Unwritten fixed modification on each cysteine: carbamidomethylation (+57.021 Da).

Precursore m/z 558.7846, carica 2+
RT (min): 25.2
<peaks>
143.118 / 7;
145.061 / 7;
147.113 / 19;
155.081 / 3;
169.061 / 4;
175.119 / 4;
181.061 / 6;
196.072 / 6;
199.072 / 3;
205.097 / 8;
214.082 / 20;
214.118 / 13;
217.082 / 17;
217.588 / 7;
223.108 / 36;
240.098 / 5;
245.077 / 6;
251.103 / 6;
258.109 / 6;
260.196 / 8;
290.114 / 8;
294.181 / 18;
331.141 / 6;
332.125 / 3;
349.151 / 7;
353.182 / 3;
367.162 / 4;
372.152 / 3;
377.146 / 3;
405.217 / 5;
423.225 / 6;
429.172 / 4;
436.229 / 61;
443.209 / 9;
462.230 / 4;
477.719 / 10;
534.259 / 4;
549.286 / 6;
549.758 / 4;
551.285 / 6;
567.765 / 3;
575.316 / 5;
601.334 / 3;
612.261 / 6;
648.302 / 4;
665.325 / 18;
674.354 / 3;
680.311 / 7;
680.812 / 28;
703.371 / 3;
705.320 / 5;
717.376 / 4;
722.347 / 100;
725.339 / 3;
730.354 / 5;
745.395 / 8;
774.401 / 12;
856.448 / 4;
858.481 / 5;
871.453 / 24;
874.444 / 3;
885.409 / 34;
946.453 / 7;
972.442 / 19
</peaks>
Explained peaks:
y(1)	175.12
y(4)	462.23
y(5)	575.32
y(6)	703.37
y(8)	946.45
a(2)	143.12
Proposed sequence: AVNEQLTGER (90%)
Modifications: none
Formula: C45H77N15O18
Theoretical neutral mass: 1115.5571 Da
Precursor error: -2.2 ppm
Precursor neutral mass: 1115.555 Da
Residues whose order the peaks leave open: A1-V2, N3-E4, T7-E9

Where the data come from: This one is from Bos taurus. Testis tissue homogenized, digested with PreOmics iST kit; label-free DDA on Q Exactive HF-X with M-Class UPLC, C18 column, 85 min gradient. Recorded for this sample: material: testes parenchyma. Digestion: trypsin. The technique used to fragment the peptides was HCD.